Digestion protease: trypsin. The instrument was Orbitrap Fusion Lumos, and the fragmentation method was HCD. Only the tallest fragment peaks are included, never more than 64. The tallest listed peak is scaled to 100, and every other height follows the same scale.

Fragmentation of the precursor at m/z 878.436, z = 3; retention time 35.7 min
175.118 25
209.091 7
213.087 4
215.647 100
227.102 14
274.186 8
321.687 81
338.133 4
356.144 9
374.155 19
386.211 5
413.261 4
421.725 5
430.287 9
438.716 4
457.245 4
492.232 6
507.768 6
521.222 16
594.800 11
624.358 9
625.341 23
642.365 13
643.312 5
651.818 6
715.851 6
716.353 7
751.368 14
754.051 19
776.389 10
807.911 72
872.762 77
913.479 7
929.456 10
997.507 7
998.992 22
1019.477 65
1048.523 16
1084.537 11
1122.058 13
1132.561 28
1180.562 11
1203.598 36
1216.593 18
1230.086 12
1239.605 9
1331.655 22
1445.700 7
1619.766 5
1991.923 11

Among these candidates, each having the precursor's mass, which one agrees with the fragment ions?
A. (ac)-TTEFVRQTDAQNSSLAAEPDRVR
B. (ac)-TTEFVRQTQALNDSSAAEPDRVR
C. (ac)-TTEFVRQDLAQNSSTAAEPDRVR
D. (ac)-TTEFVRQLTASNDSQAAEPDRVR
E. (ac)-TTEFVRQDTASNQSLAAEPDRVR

C ((ac)-TTEFVRQDLAQNSSTAAEPDRVR).

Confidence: very high
Assigned peaks: y1 = 175.118, internal-PD = 213.087, y3++ = 215.647, b2-H2O = 227.102, y2 = 274.186, y5++ = 321.687, b3-H2O = 356.144, b3 = 374.155, y6++ = 386.211, y3-NH3 = 413.261, y7++ = 421.725, y3 = 430.287, y8++ = 457.245, y9++ = 507.768, b4 = 521.222, y11++ = 594.800, y5-H2O = 624.358, y5-NH3 = 625.341, y5 = 642.365, y12-NH3++ = 643.312, y12++ = 651.818, y13++ = 715.851, y13++ M+1 = 716.353, y14++ = 751.368, y20+++ = 754.051, b6 = 776.389, y15++ = 807.911, precursor-NH3+++ = 872.762, y8 = 913.479, y17++ = 929.456, y9-NH3 = 997.507, y18-NH3++ = 998.992, b8 = 1019.477, y19-NH3++ = 1048.523, y10-NH3 = 1084.537, y20-NH3++ = 1122.058, b9 = 1132.561, b21++ = 1180.562, b10 = 1203.598, b22++ = 1230.086, b11 = 1331.655, b12 = 1445.700, b14 = 1619.766, b18 = 1991.923